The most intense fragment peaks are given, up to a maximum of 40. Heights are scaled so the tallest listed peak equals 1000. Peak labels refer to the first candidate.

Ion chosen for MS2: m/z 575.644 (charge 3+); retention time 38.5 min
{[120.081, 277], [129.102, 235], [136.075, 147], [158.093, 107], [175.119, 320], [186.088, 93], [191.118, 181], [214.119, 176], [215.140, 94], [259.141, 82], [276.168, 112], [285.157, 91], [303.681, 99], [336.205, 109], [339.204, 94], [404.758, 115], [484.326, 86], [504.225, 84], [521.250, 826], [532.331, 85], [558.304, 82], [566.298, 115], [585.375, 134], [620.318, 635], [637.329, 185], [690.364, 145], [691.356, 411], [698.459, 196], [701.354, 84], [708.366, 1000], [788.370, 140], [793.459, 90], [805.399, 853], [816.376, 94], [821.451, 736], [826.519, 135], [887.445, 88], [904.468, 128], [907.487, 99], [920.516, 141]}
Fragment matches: 708.366 b7, 805.399 y7, 521.250 y4, 821.451 b8, 620.318 y5, 691.356 y6, 175.119 y1, 637.329 b6, 214.119 VN internal, 920.516 b9, 788.370 y7-17, 904.468 y8, 566.298 b5, 276.168 y2, 336.205 b3, 158.093 y1-17, 186.088 NA internal, 285.157 VNA internal, 793.459 a8, 887.445 y8-17, 504.225 y4-17, 259.141 y2-17
Rank 1: VVHTEAALVNAVNMTR (prob. 0.99)
PTMs: none
Elemental formula: C73H125N23O23S
Intensity explained: 73%
Bond coverage: 11 of 15
Neutral mass: 1723.910 Da
Residues whose order the peaks leave open: V1-H3, T4-E5, N13-M14

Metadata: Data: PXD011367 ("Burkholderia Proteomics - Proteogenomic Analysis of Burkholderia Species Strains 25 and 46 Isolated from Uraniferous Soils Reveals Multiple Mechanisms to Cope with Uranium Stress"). The analysed material came from Burkholderia sp. H5.7(2011). Conditions of this sample: strain: SRS-46; genome: SAMN08567954; material: cells; treatment: uranyl nitrate; dose: 1000 µM uranium; time: 1 day; medium: 4 M medium with 0.04% yeast extract. Digestion was done with trypsin. The spectra were recorded on Q Exactive.